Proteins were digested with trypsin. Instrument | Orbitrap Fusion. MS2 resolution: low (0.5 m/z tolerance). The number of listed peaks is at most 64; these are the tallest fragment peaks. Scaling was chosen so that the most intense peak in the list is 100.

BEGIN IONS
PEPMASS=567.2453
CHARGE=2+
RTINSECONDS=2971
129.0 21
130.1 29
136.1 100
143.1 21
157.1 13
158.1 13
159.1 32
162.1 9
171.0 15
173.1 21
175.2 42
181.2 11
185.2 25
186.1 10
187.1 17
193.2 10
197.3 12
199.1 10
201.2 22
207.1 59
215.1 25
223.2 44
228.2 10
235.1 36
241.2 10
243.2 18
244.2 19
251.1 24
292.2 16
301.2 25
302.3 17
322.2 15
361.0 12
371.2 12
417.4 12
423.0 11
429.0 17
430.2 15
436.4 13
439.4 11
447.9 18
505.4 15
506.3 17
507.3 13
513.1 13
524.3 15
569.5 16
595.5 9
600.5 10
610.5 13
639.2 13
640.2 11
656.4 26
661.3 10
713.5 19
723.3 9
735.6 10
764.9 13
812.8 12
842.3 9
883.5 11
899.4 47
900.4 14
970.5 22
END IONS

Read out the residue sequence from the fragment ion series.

Precursor neutral mass is 1132.476 Da (m/z 567.2453, charge state 2+).

The y ions, taken from the C-terminus, build up from water plus a proton (19.018):
y1 175.2: +156.2 = R
y2 322.2: +147.0 = F
y? 656.4: +334.2 = a stretch that the mass alone does not identify
y? 842.3: +185.9 = W
y? 899.4: +57.1 = G
y? 970.5: +71.1 = A
Remainder from the last y ion to MH+: 163.0 = Y

Starting from a proton (1.007), the b series reads from the N-terminus:
b2 235.1: +234.1 = a gap that may be A + Y, or F + S, or H + P, or M(+15.99) + S (this step gives no order)
b3 292.2: +57.1 = G

Sequence with mass gaps: YAGW{334.2}FR.

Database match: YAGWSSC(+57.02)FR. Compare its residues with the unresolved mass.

334.2 = SSC(+57.02) (calculated 334.095)
Whole peptide: calculated 1132.476 Da, measured 1132.476.

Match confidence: 0.99
Peak identities: 175.2 -> y1, 322.2 -> y2, 656.4 -> y5, 842.3 -> y6, 899.4 -> y7, 970.5 -> y8, 235.1 -> b2, 292.2 -> b3, 207.1 -> a2, 159.1 -> imm(W), 900.4 -> y7 isotope